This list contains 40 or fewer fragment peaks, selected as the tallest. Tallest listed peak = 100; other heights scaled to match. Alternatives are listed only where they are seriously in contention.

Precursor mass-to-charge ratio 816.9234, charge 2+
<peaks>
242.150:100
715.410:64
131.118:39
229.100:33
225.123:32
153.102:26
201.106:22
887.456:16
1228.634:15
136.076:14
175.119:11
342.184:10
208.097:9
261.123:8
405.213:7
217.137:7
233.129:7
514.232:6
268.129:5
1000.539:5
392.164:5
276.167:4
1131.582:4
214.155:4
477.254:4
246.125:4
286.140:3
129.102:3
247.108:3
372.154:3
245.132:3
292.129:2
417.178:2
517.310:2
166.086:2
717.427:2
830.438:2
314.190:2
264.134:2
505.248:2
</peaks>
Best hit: IQYPMIGDPTGAITR
Match probability: 99%
Elemental formula: C72H117N19O22S
Explained intensity: 80%
Cleavages seen: 10 of 14
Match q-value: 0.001
Protein match: Alkyl hydroperoxide reductase C (ahpC, A0AAP4JA84)
Measured neutral mass: 1631.832 Da
Order not shown by the fragments: I1-Q2, P9-T10, G11-I13
Fragment annotation: [(175.119, "y1+"), (276.167, "y2+"), (517.310, "y5+"), (715.410, "y7+"), (830.438, "y8+"), (887.456, "y9+"), (1000.539, "y10+"), (1131.582, "y11+"), (1228.634, "y12+"), (242.150, "b2+"), (405.213, "b3+"), (225.123, "b2-NH3+"), (214.155, "a2+"), (201.106, "internal PM-CO"), (217.137, "internal MI-CO"), (229.100, "internal PM"), (233.129, "internal YP-CO"), (245.132, "internal MI"), (261.123, "internal YP"), (264.134, "internal QY-CO"), (286.140, "internal IGD"), (292.129, "internal QY"), (342.184, "internal PMI"), (392.164, "internal YPM"), (417.178, "internal MIGD"), (505.248, "internal YPMI"), (514.232, "internal PMIGD"), (136.076, "immonium Y")]

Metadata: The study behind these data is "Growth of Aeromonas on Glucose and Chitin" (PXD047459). The study covers Aeromonas bestiarum and Aeromonas rivuli. Experimental condition: strain: DSM 13956; material: culture supernatant (secretome); medium: M9 minimal medium with amorphous chitin 0.5 g/L. The protease used was trypsin. The peptide ions were fragmented by HCD; the mass spectrometer was Q Exactive HF.